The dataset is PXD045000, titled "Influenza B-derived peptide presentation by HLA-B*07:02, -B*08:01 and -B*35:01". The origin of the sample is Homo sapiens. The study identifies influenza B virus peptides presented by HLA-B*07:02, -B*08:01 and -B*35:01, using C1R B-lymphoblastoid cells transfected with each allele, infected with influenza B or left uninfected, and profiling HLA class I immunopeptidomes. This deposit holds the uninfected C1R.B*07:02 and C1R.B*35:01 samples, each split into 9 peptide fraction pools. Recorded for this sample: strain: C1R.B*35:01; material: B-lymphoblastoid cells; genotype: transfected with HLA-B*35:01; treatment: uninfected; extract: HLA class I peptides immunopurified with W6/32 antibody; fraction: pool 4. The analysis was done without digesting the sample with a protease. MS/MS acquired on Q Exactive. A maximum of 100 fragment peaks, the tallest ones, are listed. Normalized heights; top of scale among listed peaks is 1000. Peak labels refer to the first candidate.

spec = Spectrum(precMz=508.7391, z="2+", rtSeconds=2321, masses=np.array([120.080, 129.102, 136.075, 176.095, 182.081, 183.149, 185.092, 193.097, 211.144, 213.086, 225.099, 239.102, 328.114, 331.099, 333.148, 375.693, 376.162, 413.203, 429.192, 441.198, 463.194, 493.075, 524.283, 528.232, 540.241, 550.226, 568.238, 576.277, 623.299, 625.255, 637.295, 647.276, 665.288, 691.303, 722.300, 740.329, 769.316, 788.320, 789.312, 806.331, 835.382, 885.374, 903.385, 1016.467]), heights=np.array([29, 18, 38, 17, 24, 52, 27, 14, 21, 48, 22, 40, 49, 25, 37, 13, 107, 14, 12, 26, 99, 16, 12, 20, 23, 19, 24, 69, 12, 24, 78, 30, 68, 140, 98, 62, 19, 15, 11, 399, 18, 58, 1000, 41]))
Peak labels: 903.385 (y8), 806.331 (y7), 691.303 (y6), 376.162 (y3), 463.194 (y4), 576.277 (y5), 665.288 (internal PDDISH), 885.374 (y8-H2O), 183.149 (a2), 328.114 (internal PDD), 213.086 (internal PD), 1016.467 (precursor), 239.102 (y2), 136.075 (imm. Y), 185.092 (internal PD-CO), 441.198 (b4), 182.081 (y1), 225.099 (internal SH), 211.144 (b2), 528.232 (internal PDDIS), 788.320 (y7-H2O), 413.203 (a4), 623.299 (b6-H2O)
Best candidate: LPDDISHGY [0.99]
Modified residues: none | Formula: C45H65N11O16 | Explained intensity: 80% | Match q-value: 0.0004 | Protein: Transmembrane protein 178B (TMEM178B, H3BS89) | Protein's organism: Homo sapiens | Measured neutral mass: 1015.464 Da | Order not fixed by the main ion series: none